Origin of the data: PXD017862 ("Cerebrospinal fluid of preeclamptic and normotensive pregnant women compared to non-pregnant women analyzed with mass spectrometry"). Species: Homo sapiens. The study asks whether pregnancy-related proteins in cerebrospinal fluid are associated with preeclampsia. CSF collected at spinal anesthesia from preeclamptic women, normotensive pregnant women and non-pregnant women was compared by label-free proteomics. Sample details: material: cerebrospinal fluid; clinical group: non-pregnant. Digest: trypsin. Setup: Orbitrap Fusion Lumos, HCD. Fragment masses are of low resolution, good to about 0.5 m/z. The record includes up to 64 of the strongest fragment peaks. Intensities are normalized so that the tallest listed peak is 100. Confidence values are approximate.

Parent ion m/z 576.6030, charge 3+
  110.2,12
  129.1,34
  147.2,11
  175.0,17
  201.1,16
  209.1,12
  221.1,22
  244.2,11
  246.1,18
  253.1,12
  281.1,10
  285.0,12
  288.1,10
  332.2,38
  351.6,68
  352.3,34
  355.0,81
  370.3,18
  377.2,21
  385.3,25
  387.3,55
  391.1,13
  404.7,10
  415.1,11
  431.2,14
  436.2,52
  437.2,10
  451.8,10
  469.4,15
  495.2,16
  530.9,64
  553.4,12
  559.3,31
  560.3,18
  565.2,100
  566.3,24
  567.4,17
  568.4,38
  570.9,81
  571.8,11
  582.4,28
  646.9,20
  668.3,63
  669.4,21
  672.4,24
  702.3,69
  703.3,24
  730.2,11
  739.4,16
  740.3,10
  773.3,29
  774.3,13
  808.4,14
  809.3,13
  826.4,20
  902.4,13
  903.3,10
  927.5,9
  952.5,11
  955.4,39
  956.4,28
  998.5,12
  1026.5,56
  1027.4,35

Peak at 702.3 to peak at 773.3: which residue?
The difference is 71.0, which corresponds to alanine (A), residue mass 71.0.

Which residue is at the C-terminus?
It is arginine (R).

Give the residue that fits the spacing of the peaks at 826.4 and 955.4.
A residue mass of 129.0, that of glutamate (E), matches the observed gap of 129.0.

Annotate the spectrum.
{"436.2": "y4", "565.2": "y5", "702.3": "y6", "351.6": "y6++", "773.3": "y7", "387.3": "y7++", "902.4": "y8", "451.8": "y8++", "495.2": "y9++", "530.9": "y10++", "672.4": "y13++", "385.3": "b3", "553.4": "b5", "668.3": "b6", "739.4": "b7", "370.3": "b7++", "826.4": "b8", "955.4": "b9", "1026.5": "b10", "582.4": "b11++", "646.9": "b12++", "332.2": "y3-NH3", "253.1": "b2-NH3", "404.7": "b8-H2O++", "469.4": "b9-H2O++", "175.0": "y1 or y3++", "570.9": "parent-H2O+++", "437.2": "y4 13C", "566.3": "y5 13C", "669.4": "b6 13C", "703.3": "y6 13C", "740.3": "b7 13C", "774.3": "y7 13C", "956.4": "b9 13C", "1027.4": "b10 13C"}

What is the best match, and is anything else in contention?
LRDPADASEAHESSSR 99%

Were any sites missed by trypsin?
The sequence shows 1: after R2.